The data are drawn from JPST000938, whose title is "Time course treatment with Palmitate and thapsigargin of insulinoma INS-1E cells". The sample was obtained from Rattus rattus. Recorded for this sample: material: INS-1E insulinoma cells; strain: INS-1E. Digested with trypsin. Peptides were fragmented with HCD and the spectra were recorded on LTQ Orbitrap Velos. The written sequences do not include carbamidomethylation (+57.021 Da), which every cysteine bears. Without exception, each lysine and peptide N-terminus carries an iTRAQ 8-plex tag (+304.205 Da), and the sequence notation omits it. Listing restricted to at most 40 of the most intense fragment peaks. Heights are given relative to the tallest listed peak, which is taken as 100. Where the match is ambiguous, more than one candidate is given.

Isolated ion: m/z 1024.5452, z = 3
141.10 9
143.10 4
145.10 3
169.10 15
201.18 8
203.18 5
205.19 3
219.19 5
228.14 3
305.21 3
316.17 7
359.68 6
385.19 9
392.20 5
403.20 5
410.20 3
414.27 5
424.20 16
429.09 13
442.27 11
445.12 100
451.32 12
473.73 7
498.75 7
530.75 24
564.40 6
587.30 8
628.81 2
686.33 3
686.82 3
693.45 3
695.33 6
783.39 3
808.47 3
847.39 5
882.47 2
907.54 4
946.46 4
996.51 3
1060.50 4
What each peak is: 530.75 is b6++, 424.20 is b4++, 451.32 is y1, 442.27 is b1, 587.30 is b7++, 473.73 is b5++, 316.17 is int(FPA), 695.33 is b9++, 359.68 is b3++, 564.40 is y2, 847.39 is b4, 414.27 is a1, 403.20 is int(PAFS), 946.46 is b5, 907.54 is y5, 1060.50 is b6, 996.51 is b6-CH4SO, 783.39 is b4-CH4SO, 808.47 is y4, 693.45 is y3, 305.21 is whole tag, 686.82 is b9-NH3++, 686.33 is b9-H2O++, 628.81 is b8-H2O++, 882.47 is b5-CH4SO
First choice: HM(ox)EEVNLTDFPAFSIIVDELK - secure
Modified residues: oxidation on M2
Elemental formula: C125[13C]14H219N31[15N]2O42S
Mass error: -0.3 ppm
Explained intensity: 45%
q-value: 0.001
Source protein: RCG25289 (Epm2aip1, A6I3J2)
Location: 426-446